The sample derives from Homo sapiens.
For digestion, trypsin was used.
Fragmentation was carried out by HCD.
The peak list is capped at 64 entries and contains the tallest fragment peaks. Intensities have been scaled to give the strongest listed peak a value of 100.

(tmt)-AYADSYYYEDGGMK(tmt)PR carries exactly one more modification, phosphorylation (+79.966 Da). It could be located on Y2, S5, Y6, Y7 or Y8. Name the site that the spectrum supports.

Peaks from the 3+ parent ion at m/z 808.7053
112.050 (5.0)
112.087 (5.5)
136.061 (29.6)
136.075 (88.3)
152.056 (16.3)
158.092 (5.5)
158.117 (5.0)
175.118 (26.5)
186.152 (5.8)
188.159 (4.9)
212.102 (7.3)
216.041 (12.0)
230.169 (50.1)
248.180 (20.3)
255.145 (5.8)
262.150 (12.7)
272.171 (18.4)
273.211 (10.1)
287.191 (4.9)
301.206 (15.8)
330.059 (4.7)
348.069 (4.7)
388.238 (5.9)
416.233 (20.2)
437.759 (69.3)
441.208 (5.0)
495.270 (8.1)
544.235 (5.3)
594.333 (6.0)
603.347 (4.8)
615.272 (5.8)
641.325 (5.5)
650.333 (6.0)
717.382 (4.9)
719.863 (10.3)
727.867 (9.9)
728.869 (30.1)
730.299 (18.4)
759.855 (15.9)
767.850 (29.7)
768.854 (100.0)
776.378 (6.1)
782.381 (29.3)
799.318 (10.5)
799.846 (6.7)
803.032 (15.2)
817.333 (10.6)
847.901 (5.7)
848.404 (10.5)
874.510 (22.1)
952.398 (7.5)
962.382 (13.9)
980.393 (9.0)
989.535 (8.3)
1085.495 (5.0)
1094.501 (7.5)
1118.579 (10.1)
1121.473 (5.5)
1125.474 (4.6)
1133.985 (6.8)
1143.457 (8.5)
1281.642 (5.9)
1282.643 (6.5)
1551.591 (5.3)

Y2 carries the modification: (tmt)-AY(ph)ADSYYYEDGGMK(tmt)PR. b3 at 615.272, b4 at 730.299 and y12++ at 847.901 can be matched with the modification on Y2, but not with it on S5. Take b3 at 615.272, b4 at 730.299 and b5 at 817.333: this evidence fits Y2 and not Y6. Ion(s) b4 at 730.299, b5 at 817.333 and b6 at 980.393: match for Y2, no match for Y7.

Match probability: 99%
Fragment assignments: 136.075 (Y immonium); 437.759 (y6++); 230.169 (whole tag); 175.118 (y1); 874.510 (y6); 730.299 (b4); 272.171 (y2); 301.206 (b1); 803.032 (parent-NH3+++); 962.382 (b6-H2O); 216.041 (Y(ph) immonium); 817.333 (b5); 848.404 (y12++ M+1); 799.318 (b5-H2O); 1118.579 (y8); 273.211 (a1); 980.393 (b6); 1143.457 (b7); 989.535 (y7); 495.270 (y7++); 952.398 (a6); 1282.643 (y9 M+1); 1281.642 (y9); 255.145 (y2-NH3); 615.272 (b3); 847.901 (y12++); 641.325 (y9++); 158.092 (y1-NH3); 112.087 (R-NH3 immonium); 544.235 (b2); 603.347 (int. GGMK(tmt))